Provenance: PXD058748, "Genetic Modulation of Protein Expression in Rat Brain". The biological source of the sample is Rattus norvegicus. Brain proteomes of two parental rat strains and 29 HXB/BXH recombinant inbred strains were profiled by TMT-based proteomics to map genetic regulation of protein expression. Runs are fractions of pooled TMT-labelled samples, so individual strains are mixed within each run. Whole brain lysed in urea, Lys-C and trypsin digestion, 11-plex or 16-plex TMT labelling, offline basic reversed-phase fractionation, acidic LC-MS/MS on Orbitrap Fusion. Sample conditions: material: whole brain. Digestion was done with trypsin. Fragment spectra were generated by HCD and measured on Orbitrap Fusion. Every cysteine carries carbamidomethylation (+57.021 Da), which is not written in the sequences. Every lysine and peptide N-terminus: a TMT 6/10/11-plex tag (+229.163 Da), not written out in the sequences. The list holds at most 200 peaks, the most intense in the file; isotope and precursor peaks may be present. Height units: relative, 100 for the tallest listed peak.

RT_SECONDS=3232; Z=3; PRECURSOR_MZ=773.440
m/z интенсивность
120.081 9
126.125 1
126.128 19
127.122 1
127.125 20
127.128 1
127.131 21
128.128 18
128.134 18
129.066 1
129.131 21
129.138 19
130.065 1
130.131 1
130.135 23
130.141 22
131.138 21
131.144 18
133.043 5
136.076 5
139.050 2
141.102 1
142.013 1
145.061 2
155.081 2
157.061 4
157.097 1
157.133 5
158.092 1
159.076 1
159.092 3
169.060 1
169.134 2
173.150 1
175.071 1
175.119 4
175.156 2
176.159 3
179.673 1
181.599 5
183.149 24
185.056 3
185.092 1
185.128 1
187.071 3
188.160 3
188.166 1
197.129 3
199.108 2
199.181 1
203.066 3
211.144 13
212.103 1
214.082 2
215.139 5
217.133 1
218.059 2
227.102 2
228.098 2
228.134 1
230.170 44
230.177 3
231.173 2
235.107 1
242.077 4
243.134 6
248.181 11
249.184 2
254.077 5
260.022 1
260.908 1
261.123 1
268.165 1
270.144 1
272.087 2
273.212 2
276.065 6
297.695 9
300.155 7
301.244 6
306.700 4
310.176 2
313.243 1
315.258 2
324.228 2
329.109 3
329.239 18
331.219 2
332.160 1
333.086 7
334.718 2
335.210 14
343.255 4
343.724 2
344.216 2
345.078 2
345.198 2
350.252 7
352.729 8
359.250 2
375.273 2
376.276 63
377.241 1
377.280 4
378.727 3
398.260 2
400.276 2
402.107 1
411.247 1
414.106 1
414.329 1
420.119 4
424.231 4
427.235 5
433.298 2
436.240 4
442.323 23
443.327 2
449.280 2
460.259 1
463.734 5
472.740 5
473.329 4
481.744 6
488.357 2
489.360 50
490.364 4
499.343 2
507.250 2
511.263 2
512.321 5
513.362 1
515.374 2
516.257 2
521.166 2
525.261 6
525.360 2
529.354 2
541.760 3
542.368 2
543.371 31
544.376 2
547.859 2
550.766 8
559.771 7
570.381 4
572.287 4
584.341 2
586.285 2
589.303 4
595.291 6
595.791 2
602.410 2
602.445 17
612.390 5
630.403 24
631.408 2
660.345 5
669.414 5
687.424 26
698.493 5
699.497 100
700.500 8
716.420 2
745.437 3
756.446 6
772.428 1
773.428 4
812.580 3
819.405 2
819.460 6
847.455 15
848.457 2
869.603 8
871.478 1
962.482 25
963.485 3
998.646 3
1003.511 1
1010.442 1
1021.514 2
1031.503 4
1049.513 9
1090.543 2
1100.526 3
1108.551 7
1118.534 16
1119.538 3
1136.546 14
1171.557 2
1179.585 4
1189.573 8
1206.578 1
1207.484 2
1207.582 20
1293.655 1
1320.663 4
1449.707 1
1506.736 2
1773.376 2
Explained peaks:
* 376.276 = y1+
* 489.360 = y2+
* 602.445 = y3+
* 699.497 = y4+
* 350.252 = y4++
* 812.580 = y5+
* 869.603 = y6+
* 998.646 = y7+
* 329.239 = b1+
* 442.323 = b2+
* 543.371 = b3+
* 630.403 = b4+
* 687.424 = b5+
* 847.455 = b6+
* 962.482 = b7+
* 1049.513 = b8+
* 1136.546 = b9+
* 1207.582 = b10+
* 1320.663 = b11+
* 1449.707 = b12+
* 1506.736 = b13+
* 359.250 = y1-NH3+
* 547.859 = y8-NH3++
* 525.360 = b3-H2O+
* 612.390 = b4-H2O+
* 669.414 = b5-H2O+
* 1031.503 = b8-H2O+
* 1118.534 = b9-H2O+
* 1189.573 = b10-H2O+
* 301.244 = a1+
* 414.329 = a2+
* 515.374 = a3+
* 602.410 = a4+
* 819.460 = a6+
* 1021.514 = a8+
* 1108.551 = a9+
* 1179.585 = a10+
* 145.061 = int. SG
* 157.061 = int. SS-H2O
* 157.133 = int. AL-CO
* 159.076 = int. SA
* 169.060 = int. EG-H2O
* 175.071 = int. SS
* 183.149 = int. LP-CO
* 185.056 = int. DS-H2O
* 185.128 = int. AL
* 187.071 = int. EG
* 197.129 = int. LT-H2O
* 203.066 = int. DS
* 211.144 = int. LP
* 215.139 = int. LT
* 218.059 = int. GC
* 243.134 = int. LE
* 268.165 = int. GLP
* 276.065 = int. CD
* 300.155 = int. LEG
* 324.228 = int. LPL
* 333.086 = int. GCD
* 420.119 = int. SGCD
* 133.043 = immonium C(cam)
* 230.170 = tag ion
* 126.125 = reporter ion
* 126.128 = reporter ion
* 127.122 = reporter ion
* 127.125 = reporter ion
* 127.128 = reporter ion
* 127.131 = reporter ion
* 128.128 = reporter ion
* 128.134 = reporter ion
* 129.131 = reporter ion
* 129.138 = reporter ion
* 130.131 = reporter ion
* 130.135 = reporter ion
* 130.141 = reporter ion
* 131.138 = reporter ion
* 131.144 = reporter ion
* 231.173 = tag ion iso1
* 377.280 = y1+ iso1
* 443.327 = b2+ iso1
* 490.364 = y2+ iso1
* 544.376 = b3+ iso1
* 631.408 = b4+ iso1
* 700.500 = y4+ iso1
* 848.457 = b6+ iso1
* 963.485 = b7+ iso1
* 1119.538 = b9-H2O+ iso1
Possible identities:
- VLTSGCDSSALEGLPLIK (very high)
Theoretical neutral mass: 2317.2969 Da
Cleavages seen: 17 of 17
From protein: Copper homeostasis protein cutC homolog (Cutc, A6JHD8)
Protein positions: 162-179
Taxon: Rattus norvegicus
Precursor neutral mass: 2317.298 Da
Order taken from the database: none